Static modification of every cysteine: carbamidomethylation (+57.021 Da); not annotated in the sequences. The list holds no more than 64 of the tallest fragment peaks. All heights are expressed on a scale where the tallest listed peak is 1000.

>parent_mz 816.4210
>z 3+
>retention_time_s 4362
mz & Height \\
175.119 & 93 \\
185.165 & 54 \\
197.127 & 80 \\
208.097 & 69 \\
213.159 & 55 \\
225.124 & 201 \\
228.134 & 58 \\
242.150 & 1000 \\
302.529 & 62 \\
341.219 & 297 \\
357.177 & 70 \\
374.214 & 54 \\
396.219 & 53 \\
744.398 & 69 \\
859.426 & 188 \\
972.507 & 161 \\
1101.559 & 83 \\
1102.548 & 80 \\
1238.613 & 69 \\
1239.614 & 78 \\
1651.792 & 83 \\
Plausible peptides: {"LQVLDQVGGVEAHEIDAAEVAQR": "90%"}
Modifications: none
Calculated monoisotopic mass: 2446.2452 Da
Error: -1.7 ppm
Intensity explained: 88%
Stretches of unproven order: L1-Q2, L4-V7, G8-A12, A17-V20, A21-Q22
Fragment matches: [(175.12, "y1"), (374.21, "y3"), (744.40, "y7"), (859.43, "y8"), (972.51, "y9"), (1101.56, "y10"), (1238.61, "y11"), (1651.79, "y16"), (242.15, "b2"), (341.22, "b3"), (225.12, "b2-NH3"), (185.17, "internal-VL-CO"), (213.16, "internal-VL"), (228.13, "internal-QV"), (357.18, "internal-LDQ"), (1239.61, "y11+i")]

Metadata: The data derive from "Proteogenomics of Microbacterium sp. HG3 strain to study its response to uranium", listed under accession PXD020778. Species sampled: Microbacterium sp. Sample details: strain: HG3. Proteolytic enzyme: trypsin. MS/MS acquired on Q Exactive HF.